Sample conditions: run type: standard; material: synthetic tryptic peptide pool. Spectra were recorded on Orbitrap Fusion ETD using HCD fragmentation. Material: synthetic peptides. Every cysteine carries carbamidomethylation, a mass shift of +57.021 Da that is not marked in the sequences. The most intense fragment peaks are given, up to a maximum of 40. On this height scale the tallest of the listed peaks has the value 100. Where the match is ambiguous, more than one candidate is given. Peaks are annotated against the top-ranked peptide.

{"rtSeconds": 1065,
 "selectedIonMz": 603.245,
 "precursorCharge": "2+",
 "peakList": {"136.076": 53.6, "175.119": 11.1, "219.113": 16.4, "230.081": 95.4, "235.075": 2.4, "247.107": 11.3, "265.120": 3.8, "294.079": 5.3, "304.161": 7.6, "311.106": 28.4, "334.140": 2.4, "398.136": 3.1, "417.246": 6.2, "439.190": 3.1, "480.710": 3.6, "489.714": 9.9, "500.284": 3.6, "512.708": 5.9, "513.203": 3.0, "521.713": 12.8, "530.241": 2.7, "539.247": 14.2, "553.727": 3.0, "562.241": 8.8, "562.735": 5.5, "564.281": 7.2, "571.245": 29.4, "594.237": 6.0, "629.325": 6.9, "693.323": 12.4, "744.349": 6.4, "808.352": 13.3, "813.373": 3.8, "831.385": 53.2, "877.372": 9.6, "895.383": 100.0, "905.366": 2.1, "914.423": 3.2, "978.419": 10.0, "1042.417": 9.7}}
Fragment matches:
895.383  y7
136.076  imm Y
831.385  y7-CH4SO
571.245  prec-CH4SO^2
311.106  b2
808.352  y6
521.713  y8^2
693.323  y5
247.107  b2-CH4SO
175.119  y1
978.419  y8-CH4SO
489.714  y8-CH4SO^2
1042.417  y8
877.372  y7-H2O
304.161  y2
564.281  y4
629.325  y5-CH4SO
744.349  y6-CH4SO
417.246  y3
594.237  prec-H2O^2
512.708  y8-H2O^2
500.284  y4-CH4SO
398.136  b3
439.190  y7-H2O^2
513.203  y8-NH3^2
235.075  internal-M(+15.99)S
334.140  b3-CH4SO
Assignment: YM(+15.99)SDEM(+15.99)LER
Conf.: 99%
PTMs: oxidation on M2 and oxidation on M6
Share of listed intensity explained: 72%
Cleavages seen: 8 of 8